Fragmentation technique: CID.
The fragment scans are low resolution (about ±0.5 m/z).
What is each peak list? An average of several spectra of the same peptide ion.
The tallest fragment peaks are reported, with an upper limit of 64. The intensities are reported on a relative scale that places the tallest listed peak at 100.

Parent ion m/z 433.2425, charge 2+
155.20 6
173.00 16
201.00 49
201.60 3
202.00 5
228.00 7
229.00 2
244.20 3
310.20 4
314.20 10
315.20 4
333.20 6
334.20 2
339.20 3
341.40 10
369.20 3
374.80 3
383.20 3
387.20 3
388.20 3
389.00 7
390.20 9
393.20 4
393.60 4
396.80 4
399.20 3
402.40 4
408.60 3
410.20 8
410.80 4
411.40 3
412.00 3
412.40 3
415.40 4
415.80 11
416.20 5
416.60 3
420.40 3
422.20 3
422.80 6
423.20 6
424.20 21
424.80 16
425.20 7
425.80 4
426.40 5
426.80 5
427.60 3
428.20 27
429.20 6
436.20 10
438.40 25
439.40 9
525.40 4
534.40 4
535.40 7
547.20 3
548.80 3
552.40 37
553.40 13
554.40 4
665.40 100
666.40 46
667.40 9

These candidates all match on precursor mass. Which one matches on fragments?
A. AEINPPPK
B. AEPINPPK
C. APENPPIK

A; AEINPPPK.

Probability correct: 99%
Assignments: a2 = 173.00 | b2 = 201.00 | y2 = 244.20 | b3 = 314.20 | y3 = 341.40 | b4-H2O = 410.20 | parent-H2O²⁺ = 424.20 | b4 = 428.20 | b4+i = 429.20 | y4 = 438.40 | y4+i = 439.40 | b5 = 525.40 | y5 = 552.40 | y5+i = 553.40 | y6 = 665.40 | y6+i = 666.40